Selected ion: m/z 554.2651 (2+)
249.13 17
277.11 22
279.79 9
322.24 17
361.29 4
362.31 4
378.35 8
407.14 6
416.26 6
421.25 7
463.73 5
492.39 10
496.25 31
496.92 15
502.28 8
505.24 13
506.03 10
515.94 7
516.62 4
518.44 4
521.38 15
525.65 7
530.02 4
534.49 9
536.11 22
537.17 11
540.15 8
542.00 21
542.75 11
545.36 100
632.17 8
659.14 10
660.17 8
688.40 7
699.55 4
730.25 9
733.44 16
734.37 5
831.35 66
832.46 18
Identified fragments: a2 = 249.13, b2 = 277.11, y2 = 322.24, b3 = 378.35, y7++ = 416.26, y3 = 421.25, y4 = 492.39, parent-H3PO4++ = 505.24, b5-H3PO4 = 518.44, parent-H2O++ = 545.36, y6-H3PO4 = 632.17, y5 = 659.14, b7-H3PO4 = 688.40, y6 = 730.25, y7-H3PO4 = 733.44, y7-H3PO4 isotope = 734.37, y7 = 831.35, y7 isotope = 832.46
Shortlist:
1. YLTAS(ph)AVFR - 99%
Elemental formula: C48H75N12O16P | Precursor mass error: -0.5 ppm | Intensity explained: 60% | Backbone bonds with an ion: 6 of 8 | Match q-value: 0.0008 | Measured neutral mass: 1106.516 Da | Order taken from the database: Y1-L2, F8-R9

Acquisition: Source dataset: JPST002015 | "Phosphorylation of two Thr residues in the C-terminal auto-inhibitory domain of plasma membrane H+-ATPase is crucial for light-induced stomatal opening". Organism of origin: Arabidopsis thaliana. Guard cell protoplasts stopped with TCA; urea lysis, reduction/alkylation, Lys-C/trypsin digestion, phosphopeptide enrichment by HAMMOC (lactic acid-modified titania); nanoLC-MS/MS on C18, LTQ-Orbitrap, DDA top-10. The sample: material: guard cell protoplasts; extract: phosphopeptides (HAMMOC enrichment). The proteins had been digested by trypsin. The instrument was LTQ Orbitrap. Fragment m/z values are accurate only to about 0.5.